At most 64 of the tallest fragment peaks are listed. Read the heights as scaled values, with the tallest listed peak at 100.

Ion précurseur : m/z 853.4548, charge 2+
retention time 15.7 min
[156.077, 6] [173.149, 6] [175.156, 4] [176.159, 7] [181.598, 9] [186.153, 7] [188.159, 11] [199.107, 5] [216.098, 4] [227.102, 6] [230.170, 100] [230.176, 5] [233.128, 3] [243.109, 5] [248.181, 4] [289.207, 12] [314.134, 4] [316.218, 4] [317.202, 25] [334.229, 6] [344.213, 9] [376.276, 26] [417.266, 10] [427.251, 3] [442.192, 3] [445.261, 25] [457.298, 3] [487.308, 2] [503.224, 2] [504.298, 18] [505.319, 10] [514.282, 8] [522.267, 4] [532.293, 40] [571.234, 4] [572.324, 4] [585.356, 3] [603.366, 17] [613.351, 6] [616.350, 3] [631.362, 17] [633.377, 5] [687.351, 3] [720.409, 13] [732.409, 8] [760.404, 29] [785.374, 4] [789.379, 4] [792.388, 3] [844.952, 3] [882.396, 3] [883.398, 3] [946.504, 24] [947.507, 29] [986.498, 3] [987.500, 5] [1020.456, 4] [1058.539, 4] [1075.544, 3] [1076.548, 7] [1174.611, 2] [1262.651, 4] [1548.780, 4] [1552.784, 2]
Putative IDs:
- (+229.16)-SQSVEPESQEK(+229.16) (confidence 99%)
Formula: C66[13C]8H122N16[15N]2O27; Protein: Pre-mRNA-splicing factor 38B (Prpf38b, Q6AXY7); Position in protein: 523-533; Observed mass: 1704.895 Da; Stretches of unproven order: P6-E7
Annotated peaks: tag ion = 230.170 | b3 = 532.293 | b5 = 760.404 | y1 = 376.276 | b2 = 445.261 | b1 = 317.202 | y6 = 946.504 | a3 = 504.298 | a4 = 603.366 | b4 = 631.362 | y4 = 720.409 | a1 = 289.207 | a2 = 417.266 | y2 = 505.319 | a5 = 732.409 | b3-H2O = 514.282 | b4-H2O = 613.351 | int EP = 227.102 | y3 = 633.377 | int EP-CO = 199.107 | int QS = 216.098 | int PES = 314.134 | int PESQE = 571.234 | y3-NH3 = 616.350 | y7 = 1075.544 | b2-H2O = 427.251 | b7 = 986.498 | int PESQ = 442.192 | y2-H2O = 487.308 | y8 = 1174.611

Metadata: The sample was obtained from Rattus norvegicus. Experimental condition: material: whole brain. Protease: trypsin. Data were collected with HCD fragmentation on Orbitrap Fusion.